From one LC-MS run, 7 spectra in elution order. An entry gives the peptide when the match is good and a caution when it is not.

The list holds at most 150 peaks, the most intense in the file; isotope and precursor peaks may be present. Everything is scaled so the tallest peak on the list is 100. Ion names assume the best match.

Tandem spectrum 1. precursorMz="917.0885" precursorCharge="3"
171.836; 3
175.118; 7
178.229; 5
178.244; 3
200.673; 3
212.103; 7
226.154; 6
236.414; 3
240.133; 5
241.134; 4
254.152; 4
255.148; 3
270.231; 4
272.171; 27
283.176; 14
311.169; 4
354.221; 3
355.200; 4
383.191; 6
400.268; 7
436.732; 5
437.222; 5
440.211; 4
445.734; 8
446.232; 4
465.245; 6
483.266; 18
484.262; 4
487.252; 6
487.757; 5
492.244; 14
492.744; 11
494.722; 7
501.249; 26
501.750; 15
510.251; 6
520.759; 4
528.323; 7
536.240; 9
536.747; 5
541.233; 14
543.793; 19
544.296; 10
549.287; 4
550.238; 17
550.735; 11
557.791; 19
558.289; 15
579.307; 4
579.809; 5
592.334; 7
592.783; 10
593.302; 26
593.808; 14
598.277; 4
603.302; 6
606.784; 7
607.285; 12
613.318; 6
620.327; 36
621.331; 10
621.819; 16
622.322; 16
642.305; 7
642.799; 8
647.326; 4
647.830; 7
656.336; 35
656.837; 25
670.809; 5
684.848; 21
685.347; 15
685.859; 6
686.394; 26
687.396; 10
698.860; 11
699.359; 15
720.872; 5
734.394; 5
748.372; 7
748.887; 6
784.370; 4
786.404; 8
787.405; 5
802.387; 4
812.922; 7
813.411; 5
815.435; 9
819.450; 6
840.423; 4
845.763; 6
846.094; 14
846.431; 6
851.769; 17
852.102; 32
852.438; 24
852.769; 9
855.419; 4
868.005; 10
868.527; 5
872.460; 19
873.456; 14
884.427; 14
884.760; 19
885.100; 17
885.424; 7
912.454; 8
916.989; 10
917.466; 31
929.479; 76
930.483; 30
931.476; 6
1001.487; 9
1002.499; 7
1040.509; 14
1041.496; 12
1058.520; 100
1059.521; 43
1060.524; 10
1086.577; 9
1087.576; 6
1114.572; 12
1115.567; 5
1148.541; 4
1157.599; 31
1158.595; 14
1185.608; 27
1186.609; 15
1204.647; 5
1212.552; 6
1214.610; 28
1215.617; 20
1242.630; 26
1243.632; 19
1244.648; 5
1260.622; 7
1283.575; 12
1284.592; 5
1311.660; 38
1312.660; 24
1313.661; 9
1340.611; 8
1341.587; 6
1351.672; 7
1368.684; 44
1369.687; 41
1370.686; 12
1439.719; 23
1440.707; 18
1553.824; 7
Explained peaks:
ion	m/z
y1	175.118
GPG internal	212.103
KP internal	226.154
b3-18	240.133
y2-17	255.148
y2	272.171
GPGV internal	311.169
PGVE internal	383.191
y3	400.268
y8^2	436.732
PGVEG internal	440.211
y9^2	465.245
b5-98	483.266
y10-18^2	520.759
y4	528.323
b10-98^2	550.238
b10-98^2 iso1	550.735
b11-98^2	606.784
b6-98	620.327
b6-98 iso1	621.331
b12-98^2	642.305
y13-18^2	647.326
y13-17^2	647.830
y13^2	656.336
y13^2 iso1	656.837
b13-98^2	670.809
y14^2	684.848
y14^2 iso1	685.347
y6	686.394
y6 iso1	687.396
y7	815.435
y8	872.460
y8 iso1	873.456
precursor-98^3	884.427
precursor-98^3 iso1	884.760
precursor-98^3 iso2	885.100
y9-17	912.454
y9	929.479
y9 iso1	930.483
y10-18	1040.509
y10-17	1041.496
y10	1058.520
y10 iso1	1059.521
y10 iso2	1060.524
y11	1157.599
y11 iso1	1158.595
b11-98	1212.552
y12	1214.610
y12 iso1	1215.617
b12-98	1283.575
y13	1311.660
y13 iso1	1312.660
y13 iso2	1313.661
b13-98	1340.611
y14-17	1351.672
y14	1368.684
y14 iso1	1369.687
y14 iso2	1370.686
y15	1439.719
Likeliest peptide: GSLS[+79.9663]RHPSS[+79.9663]QLAGPGVEGGEGTQKPR, probability 30% / GSLS[+79.9663]RHPS[+79.9663]SQLAGPGVEGGEGTQKPR, probability 30% / GS[+79.9663]LSRHPSS[+79.9663]QLAGPGVEGGEGTQKPR, probability 20% / GS[+79.9663]LSRHPS[+79.9663]SQLAGPGVEGGEGTQKPR, probability 15%

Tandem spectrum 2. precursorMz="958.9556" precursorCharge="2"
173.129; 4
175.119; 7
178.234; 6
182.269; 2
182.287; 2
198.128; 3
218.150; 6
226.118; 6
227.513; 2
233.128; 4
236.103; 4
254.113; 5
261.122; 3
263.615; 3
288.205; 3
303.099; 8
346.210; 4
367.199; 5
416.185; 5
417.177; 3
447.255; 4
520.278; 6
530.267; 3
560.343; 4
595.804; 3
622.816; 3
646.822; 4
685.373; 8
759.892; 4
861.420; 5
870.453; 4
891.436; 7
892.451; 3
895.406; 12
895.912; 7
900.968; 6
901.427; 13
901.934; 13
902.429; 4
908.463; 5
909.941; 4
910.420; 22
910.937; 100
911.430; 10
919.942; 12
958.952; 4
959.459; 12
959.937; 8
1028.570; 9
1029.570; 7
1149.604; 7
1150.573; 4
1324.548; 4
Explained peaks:
ion	m/z
y2	218.150
a2	233.128
b2	261.122
y3	346.210
b4-18	417.177
y4	447.255
b5-18	530.267
y5	560.343
precursor^2	958.952
y9	1028.570
y9 iso1	1029.570
Likeliest peptide: YPSSISSS[+79.9663]PQKDLTQAK, probability 40% / YPSS[+79.9663]ISSSPQKDLTQAK, probability 15% / YPSSISS[+79.9663]SPQKDLTQAK, probability 10% / YPSSIS[+79.9663]SSPQKDLTQAK, probability 10% / none of these, probability 25%

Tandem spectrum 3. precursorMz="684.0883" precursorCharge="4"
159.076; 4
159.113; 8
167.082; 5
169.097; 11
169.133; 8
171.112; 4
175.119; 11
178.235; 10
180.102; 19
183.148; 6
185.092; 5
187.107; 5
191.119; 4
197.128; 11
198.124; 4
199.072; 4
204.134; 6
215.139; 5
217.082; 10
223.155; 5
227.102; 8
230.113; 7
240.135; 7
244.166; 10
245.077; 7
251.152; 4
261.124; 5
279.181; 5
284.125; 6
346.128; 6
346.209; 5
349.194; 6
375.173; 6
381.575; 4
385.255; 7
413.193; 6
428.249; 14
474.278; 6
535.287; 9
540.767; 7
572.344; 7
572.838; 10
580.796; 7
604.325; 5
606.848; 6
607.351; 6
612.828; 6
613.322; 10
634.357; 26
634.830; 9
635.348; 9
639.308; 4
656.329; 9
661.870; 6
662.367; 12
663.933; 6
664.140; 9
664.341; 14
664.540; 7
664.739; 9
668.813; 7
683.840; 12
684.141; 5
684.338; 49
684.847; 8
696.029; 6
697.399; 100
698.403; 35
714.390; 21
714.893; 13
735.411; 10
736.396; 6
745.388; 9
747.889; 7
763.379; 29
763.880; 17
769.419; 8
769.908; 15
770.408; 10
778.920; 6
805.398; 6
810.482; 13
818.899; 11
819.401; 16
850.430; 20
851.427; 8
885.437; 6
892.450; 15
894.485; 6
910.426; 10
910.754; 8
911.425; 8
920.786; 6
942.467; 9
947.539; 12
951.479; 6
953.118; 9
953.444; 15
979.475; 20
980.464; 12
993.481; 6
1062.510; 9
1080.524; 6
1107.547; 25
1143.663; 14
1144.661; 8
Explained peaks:
ion	m/z
y1	175.119
b2-18	198.124
y3	385.255
y8^2	474.278
b5	535.287
b10^2	540.767
y11-98^2	606.848
y11-98^2 iso1	607.351
b6	634.357
b12-18^2	639.308
y6	697.399
y6 iso1	698.403
y13-98^2	714.390
y13-98^2 iso1	714.893
b7	735.411
y13^2	763.379
y13^2 iso1	763.880
y7	810.482
y14-17^2	818.899
y14-17^2 iso1	819.401
b8	850.430
b8 iso1	851.427
y8	947.539
a9	951.479
b9	979.475
b10-18	1062.510
b10	1080.524
y10	1143.663
y10 iso1	1144.661
Likeliest peptide: KSVYGVTDETQSQS[+79.9663]PVHIPSQPIR, probability 95% / KSVYGVTDETQS[+79.9663]QSPVHIPSQPIR, probability 5%
Formula: C115H186N33O42P; Error: +2.6 ppm; Matched intensity: 41%; Bonds covered: 13 of 23

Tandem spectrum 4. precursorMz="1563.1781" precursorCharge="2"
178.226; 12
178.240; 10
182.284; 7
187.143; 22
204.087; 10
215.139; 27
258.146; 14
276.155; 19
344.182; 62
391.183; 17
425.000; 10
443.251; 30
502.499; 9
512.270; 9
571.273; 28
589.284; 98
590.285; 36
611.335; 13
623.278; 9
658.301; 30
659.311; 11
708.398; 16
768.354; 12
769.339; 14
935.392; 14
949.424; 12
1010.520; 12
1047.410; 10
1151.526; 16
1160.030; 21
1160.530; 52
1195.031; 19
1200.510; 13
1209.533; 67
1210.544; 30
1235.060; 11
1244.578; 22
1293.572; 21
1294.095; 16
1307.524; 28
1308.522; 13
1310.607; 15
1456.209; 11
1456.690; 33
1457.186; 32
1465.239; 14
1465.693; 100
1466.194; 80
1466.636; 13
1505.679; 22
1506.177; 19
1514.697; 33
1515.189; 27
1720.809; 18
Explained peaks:
ion	m/z
a2	187.143
b2	215.139
y2-18	258.146
y2	276.155
b3	344.182
y3	391.183
b4	443.251
y5-18	571.273
y5	589.284
y5 iso1	590.285
b6-98	611.335
y6-98	658.301
y6-98 iso1	659.311
b7-98	708.398
y8-98	949.424
b10-98	1010.520
y8	1047.410
y22-98^2	1160.030
y22-98^2 iso1	1160.530
y22-17^2	1200.510
y10	1307.524
y10 iso1	1308.522
b15-18	1505.679
Likeliest peptide: TLEVVS[+79.9663]PSQSVTGSAGHTPYYQS[+79.9663]PTDEK, probability 75% / TLEVVSPSQS[+79.9663]VTGSAGHTPYYQS[+79.9663]PTDEK, probability 5% / none of these, probability 20%

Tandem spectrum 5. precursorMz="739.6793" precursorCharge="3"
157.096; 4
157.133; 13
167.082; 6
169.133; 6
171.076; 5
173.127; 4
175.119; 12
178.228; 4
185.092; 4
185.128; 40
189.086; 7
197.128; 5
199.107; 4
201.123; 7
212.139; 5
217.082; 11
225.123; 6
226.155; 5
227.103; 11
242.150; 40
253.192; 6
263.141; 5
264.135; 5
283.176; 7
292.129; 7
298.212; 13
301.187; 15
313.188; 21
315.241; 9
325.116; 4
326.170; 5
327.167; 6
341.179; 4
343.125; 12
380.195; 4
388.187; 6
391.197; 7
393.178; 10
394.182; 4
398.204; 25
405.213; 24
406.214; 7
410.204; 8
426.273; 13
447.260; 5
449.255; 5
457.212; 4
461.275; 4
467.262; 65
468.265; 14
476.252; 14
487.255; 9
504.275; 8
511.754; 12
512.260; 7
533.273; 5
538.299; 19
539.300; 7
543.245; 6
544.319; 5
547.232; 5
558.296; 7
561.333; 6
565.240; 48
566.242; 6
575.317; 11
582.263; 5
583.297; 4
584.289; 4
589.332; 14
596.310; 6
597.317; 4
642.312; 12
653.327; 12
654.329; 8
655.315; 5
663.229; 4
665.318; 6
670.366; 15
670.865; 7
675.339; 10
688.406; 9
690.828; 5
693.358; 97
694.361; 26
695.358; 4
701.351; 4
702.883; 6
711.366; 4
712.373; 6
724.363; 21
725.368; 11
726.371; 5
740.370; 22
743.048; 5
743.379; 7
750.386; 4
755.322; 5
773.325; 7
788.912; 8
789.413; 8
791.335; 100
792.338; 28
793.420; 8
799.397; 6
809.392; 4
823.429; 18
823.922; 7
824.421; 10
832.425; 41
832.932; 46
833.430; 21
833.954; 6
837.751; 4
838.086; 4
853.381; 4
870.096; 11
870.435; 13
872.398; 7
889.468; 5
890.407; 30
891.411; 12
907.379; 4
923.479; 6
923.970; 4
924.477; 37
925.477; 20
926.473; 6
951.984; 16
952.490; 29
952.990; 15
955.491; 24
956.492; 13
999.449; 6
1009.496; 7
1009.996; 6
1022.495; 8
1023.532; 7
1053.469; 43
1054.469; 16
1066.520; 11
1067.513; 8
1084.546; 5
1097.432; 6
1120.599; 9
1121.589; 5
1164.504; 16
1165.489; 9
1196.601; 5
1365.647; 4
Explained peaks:
ion	m/z
y1	175.119
a2	189.086
b2	217.082
y5^2	327.167
b4-98	343.125
y4	538.299
y4 iso1	539.300
b6-98	543.245
y5	653.327
y5 iso1	654.329
y12^2	702.883
y6	724.363
y6 iso1	725.368
y6 iso2	726.371
y14^2	788.912
y14^2 iso1	789.413
y7	823.429
y15^2	832.425
y15^2 iso1	832.932
y15^2 iso2	833.430
y17-98^2	923.479
y8	924.477
y8 iso1	925.477
y8 iso2	926.473
y18-98^2	951.984
y18-98^2 iso1	952.490
y18-98^2 iso2	952.990
b10-98	999.449
y19-98^2	1009.496
y19-98^2 iso1	1009.996
b10	1097.432
y10	1120.599
Likeliest peptide: TDGS[+79.9663]ISGDRQPVTVADYISR, probability 95%
Formula: C89H146N27O37P; Error: +2.3 ppm; Matched intensity: 25%; Bonds covered: 11 of 19

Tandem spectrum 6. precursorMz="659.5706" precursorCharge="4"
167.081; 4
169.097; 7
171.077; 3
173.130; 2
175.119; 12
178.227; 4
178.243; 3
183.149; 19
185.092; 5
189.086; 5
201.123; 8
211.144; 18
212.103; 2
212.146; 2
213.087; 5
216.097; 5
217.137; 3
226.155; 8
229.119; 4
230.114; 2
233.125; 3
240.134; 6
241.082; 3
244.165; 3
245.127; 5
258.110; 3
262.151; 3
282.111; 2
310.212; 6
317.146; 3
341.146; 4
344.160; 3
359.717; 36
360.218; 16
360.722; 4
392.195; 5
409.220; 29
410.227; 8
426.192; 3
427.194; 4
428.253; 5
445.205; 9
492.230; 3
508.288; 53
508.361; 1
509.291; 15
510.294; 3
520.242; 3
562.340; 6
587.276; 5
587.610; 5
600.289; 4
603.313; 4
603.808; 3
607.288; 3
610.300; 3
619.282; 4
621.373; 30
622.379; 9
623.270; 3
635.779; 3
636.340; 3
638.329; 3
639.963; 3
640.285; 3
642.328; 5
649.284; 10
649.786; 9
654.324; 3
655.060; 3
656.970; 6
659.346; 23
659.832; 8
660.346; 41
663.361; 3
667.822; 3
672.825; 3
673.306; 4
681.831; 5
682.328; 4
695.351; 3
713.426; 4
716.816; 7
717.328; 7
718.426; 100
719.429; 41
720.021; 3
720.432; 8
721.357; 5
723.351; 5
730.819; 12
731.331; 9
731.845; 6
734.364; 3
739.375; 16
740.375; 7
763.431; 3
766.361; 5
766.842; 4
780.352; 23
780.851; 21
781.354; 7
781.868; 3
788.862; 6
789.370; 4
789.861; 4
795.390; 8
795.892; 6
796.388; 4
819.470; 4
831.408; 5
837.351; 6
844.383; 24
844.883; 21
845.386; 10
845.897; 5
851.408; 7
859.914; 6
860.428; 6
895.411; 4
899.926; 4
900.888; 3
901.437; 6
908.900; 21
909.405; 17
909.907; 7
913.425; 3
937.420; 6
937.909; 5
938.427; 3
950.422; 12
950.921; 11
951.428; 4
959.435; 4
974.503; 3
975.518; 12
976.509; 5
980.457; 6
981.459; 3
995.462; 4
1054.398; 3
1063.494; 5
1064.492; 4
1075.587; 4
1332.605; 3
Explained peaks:
ion	m/z
y1	175.119
PL-28 internal	183.149
PL internal	211.144
QT-18 internal	212.103
PL internal iso1	212.146
b3	216.097
PK internal	226.155
QT internal	230.114
y2-17	245.127
QE internal	258.110
y2	262.151
PLV internal	310.212
b4	344.160
y6^2	359.717
y6^2 iso1	360.218
y6^2 iso2	360.722
y3-17	392.195
y3	409.220
y3 iso1	410.227
b5-18	427.194
b5	445.205
y4	508.288
y4 iso1	509.291
y4 iso2	510.294
YVQE internal	520.242
b12-98^2	600.289
y5	621.373
y5 iso1	622.379
b17^3	639.963
b12-18^2	640.285
b12^2	649.284
b12^2 iso1	649.786
precursor-18^4	655.060
b13-98^2	681.831
b13-98^2 iso1	682.328
y6	718.426
y6 iso1	719.429
y6 iso2	720.432
PPEHYV internal	723.351
b13^2	730.819
b8-98	739.375
b8-98 iso1	740.375
b14^2	780.352
b14^2 iso1	780.851
b14^2 iso2	781.354
b15-98^2	795.390
b15-98^2 iso1	795.892
b15-98^2 iso2	796.388
y7	819.470
b8	837.351
b15^2	844.383
b15^2 iso1	844.883
b15^2 iso2	845.386
b16-98^2	859.914
b16^2	908.900
b16^2 iso1	909.405
b16^2 iso2	909.907
b17-18^2	950.422
b17-18^2 iso1	950.921
b17-18^2 iso2	951.428
b17^2	959.435
Likeliest peptide: SGAQTPKS[+79.9663]PPEHYVQETPLVFSR, probability 85% / SGAQT[+79.9663]PKSPPEHYVQETPLVFSR, probability 15%
Formula: C114H176N31O39P; Error: +2.0 ppm; Matched intensity: 64%; Bonds covered: 15 of 22

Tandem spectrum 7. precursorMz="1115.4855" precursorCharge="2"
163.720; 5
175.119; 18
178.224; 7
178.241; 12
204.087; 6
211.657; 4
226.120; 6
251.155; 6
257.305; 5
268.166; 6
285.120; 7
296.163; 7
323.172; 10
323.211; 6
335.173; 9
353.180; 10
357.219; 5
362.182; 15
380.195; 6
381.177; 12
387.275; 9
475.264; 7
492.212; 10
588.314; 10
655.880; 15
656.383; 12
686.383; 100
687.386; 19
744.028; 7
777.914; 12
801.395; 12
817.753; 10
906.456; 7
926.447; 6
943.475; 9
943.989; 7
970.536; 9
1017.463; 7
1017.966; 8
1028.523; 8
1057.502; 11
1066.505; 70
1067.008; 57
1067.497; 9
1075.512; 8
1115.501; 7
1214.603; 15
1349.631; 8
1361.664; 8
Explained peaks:
ion	m/z
y1	175.119
b3-98	285.120
y3	387.275
y6	686.383
y6 iso1	687.386
y7	801.395
y9	1028.523
precursor-98^2	1066.505
precursor-98^2 iso1	1067.008
y11	1214.603
y12	1361.664
Likeliest peptide: QSS[+79.9663]IEEDFGEQVDPSDVIR, probability 55% / QS[+79.9663]SIEEDFGEQVDPSDVIR, probability 35%

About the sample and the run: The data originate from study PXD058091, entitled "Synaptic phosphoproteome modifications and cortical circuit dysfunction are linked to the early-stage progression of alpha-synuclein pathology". Organism of origin: Mus musculus. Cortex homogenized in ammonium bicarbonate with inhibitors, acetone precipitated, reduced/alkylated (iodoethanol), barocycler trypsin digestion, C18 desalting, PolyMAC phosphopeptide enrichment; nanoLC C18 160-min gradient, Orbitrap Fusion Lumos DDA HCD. Recorded for this sample: strain: C57; material: sensorimotor cortex homogenate; treatment: monomeric alpha-synuclein (control); time: 3 months post-injection; extract: phosphopeptide enrichment (PolyMAC). Protease: trypsin. For these measurements the instrument was Orbitrap Fusion Lumos and fragmentation was done by HCD.